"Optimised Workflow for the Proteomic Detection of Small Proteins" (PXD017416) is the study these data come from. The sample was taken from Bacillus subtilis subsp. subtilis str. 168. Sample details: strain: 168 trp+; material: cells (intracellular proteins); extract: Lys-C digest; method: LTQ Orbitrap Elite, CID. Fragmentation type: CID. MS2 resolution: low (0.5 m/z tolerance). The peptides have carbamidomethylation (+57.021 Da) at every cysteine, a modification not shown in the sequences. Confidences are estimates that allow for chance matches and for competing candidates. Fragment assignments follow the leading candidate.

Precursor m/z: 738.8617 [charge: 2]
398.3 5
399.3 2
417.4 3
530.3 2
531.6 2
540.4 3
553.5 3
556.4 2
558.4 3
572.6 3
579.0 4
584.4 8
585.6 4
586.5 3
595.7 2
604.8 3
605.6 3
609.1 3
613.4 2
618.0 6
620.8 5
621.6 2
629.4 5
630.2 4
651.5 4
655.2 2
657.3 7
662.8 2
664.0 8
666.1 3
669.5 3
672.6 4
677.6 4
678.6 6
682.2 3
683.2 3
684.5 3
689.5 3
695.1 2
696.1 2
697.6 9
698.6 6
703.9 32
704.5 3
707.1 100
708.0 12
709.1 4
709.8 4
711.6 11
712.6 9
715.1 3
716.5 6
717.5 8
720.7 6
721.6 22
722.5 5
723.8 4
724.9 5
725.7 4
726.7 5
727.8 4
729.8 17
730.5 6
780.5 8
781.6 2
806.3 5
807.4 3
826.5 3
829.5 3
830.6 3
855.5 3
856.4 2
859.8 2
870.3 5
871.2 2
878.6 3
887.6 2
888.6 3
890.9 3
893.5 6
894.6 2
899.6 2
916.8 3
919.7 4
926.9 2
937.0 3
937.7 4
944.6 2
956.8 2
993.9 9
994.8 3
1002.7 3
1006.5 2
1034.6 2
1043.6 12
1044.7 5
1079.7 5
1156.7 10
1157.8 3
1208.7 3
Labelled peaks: y3 +NRK = 417.4, y6 +EM(ox)S = 780.5, y7 +I = 893.5, y8 +W = 1079.7, y9 +E = 1208.7, b3 +(+26)-LEE = 398.3, b4 +W = 584.4, b5 +I = 697.6, b6 +E = 826.5, prec-H2O++ = 729.8, y6 M+1 = 781.6, y7 M+1 = 894.6
Top hit: (+26)-LEEWIEM(ox)SNRK
Probability: 40%
Could also be: n/a